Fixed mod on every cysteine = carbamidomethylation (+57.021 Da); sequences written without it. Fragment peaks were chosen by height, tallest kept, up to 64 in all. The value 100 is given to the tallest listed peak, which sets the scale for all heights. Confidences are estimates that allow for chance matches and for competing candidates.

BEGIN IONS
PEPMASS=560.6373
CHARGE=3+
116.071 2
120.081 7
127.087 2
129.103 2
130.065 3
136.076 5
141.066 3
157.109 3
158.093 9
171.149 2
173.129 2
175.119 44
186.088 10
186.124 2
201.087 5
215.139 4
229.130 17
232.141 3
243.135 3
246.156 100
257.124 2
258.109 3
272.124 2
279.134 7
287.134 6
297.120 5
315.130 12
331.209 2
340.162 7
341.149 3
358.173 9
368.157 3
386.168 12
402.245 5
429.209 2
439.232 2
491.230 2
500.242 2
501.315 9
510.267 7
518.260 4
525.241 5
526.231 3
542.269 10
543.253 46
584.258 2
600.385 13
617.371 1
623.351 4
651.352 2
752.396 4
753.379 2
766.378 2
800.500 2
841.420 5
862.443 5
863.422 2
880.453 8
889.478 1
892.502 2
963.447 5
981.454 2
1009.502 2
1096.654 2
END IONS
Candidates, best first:
#1 FGNQHPAQTVVVAGVR (99%)
Modifications: none; Chemical formula: C74H118N24O21; Backbone bonds with an ion: 8 of 15; Observed mass: 1678.890 Da; Order not shown by the fragments: F1-H5, P6-Q8, G14-V15
Fragment annotation: 175.12 y1; 331.21 y3; 402.25 y4; 501.32 y5; 600.39 y6; 800.50 y8; 1096.65 y11; 584.26 b5; 981.45 b9; 491.23 b9^2+; 157.11 y1-H2O; 158.09 y1-NH3; 963.45 b9-H2O; 120.08 immonium F

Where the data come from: Sample: Pseudomonas aeruginosa BWHPSA046. Sample conditions: strain: PAO1; material: total cell lysate; extract: streptavidin enrichment of desthiobiotin-clicked proteins. Protein cleavage by trypsin. The instrument in this experiment was Q Exactive Plus. The software merged each recognised isotope cluster into one peak at charge 1.